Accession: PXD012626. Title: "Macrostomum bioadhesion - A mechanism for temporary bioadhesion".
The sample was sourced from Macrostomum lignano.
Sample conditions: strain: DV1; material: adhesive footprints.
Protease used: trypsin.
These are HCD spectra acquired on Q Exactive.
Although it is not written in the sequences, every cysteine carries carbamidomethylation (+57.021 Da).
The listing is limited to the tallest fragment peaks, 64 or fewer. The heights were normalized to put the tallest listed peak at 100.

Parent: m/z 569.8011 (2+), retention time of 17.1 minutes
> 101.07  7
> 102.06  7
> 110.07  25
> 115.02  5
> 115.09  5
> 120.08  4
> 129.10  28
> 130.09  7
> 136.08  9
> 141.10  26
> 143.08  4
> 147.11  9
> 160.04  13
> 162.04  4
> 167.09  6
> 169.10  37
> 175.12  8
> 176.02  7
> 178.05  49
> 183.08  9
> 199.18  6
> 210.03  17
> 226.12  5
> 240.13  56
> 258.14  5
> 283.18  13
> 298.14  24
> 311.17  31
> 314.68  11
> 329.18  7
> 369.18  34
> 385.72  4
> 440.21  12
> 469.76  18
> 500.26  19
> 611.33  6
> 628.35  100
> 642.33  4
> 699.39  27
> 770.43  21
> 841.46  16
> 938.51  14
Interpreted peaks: y6 (628.35), APA internal (240.13), AP internal (169.10), b4 (369.18), APAA internal (311.17), y1-H2O (129.10), y7 (699.39), AP-CO internal (141.10), b3 (298.14), y8 (770.43), y10²⁺ (469.76), y9 (841.46), y10 (938.51), b5 (440.21), y6²⁺ (314.68), y1 (147.11), b2-H2O (183.08), a1 (102.06), y1-NH3 (130.09), y6-NH3 (611.33), AA-CO internal (115.09), APG internal (226.12), AA internal (143.08), y8²⁺ (385.72)
Proposed peptide: (+42.01)-SAPAAAPGGNRK, probability 99%
Chemical formula: C47H79N17O16
Calculated monoisotopic mass: 1137.5891 Da
Error: -1.2 ppm
Share of listed intensity explained: 71%
Bonds covered: 6 of 11
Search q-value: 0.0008
Neutral mass: 1137.588 Da
Residues whose order the peaks leave open: S1-A2, P7-R11